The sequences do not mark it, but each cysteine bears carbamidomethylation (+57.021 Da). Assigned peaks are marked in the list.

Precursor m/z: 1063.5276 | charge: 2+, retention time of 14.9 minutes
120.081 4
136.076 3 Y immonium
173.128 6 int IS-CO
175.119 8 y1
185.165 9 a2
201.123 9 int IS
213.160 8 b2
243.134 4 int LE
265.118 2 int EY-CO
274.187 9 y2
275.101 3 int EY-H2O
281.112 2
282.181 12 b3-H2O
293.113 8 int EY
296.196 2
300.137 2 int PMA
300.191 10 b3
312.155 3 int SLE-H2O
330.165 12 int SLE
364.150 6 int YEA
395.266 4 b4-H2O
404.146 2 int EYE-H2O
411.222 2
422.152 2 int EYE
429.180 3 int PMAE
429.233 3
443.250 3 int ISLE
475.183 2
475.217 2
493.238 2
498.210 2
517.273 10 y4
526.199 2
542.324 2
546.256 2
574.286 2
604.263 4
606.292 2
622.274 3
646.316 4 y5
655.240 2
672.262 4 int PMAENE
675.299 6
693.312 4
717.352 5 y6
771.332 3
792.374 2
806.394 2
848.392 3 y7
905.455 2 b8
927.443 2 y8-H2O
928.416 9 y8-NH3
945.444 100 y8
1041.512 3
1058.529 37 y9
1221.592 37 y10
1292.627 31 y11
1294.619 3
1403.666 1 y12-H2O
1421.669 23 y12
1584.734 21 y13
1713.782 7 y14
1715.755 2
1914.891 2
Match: VISLEYEAYLPMAENEVR
P(correct): 99%
Modified residues: none
Formula: C95H148N22O31S
Matched intensity: 87%
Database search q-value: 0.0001
Precursor neutral mass: 2125.041 Da

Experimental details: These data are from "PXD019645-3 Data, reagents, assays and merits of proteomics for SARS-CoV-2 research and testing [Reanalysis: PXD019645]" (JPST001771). Sample details: material: cells. Peptides were produced with trypsin as the protease. Source instrument: Orbitrap Fusion Lumos.